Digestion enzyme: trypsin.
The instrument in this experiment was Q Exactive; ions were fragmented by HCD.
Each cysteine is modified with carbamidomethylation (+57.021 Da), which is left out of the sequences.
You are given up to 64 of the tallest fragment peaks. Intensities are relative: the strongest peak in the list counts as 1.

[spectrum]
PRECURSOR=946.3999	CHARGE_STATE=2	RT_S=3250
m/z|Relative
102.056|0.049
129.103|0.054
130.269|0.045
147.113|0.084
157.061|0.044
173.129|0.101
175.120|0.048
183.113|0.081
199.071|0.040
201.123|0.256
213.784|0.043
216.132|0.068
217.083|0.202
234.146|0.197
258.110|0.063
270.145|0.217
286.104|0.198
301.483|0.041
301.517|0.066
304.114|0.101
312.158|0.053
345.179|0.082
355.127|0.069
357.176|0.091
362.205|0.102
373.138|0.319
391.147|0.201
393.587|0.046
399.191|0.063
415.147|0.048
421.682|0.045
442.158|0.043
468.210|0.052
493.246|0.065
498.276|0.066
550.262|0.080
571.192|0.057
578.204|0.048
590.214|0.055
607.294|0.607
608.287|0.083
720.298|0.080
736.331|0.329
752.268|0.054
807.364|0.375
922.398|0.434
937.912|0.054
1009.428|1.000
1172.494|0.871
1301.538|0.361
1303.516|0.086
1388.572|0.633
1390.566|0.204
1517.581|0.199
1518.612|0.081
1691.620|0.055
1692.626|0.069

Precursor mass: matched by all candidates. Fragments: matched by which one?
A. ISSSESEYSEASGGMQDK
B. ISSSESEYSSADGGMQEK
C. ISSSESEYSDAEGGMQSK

Final answer: C, ISSSESEYSDAEGGMQSK. The b and y ion matches total 9 for A, 9 for B and 15 for C.

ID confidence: secure, 99%
Fragment matches: 1009.428 = y10 | 1172.494 = y11 | 1388.572 = y13 | 607.294 = y6 | 922.398 = y9 | 807.364 = y8 | 1301.538 = y12 | 736.331 = y7 | 373.138 = internal-DAEG | 201.123 = b2 | 270.145 = b3-H2O | 217.083 = internal-SE | 391.147 = internal-SSSE | 286.104 = internal-SSE-H2O | 234.146 = y2 | 362.205 = y3 | 304.114 = internal-SSE | 173.129 = a2 | 357.176 = b4-H2O | 147.113 = y1 | 345.179 = y3-NH3 | 183.113 = b2-H2O | 550.262 = y5 | 720.298 = b7 | 216.132 = y2-H2O | 493.246 = y4 | 258.110 = internal-AEG | 129.103 = y1-H2O | 102.056 = Imm-E | 199.071 = internal-SE-H2O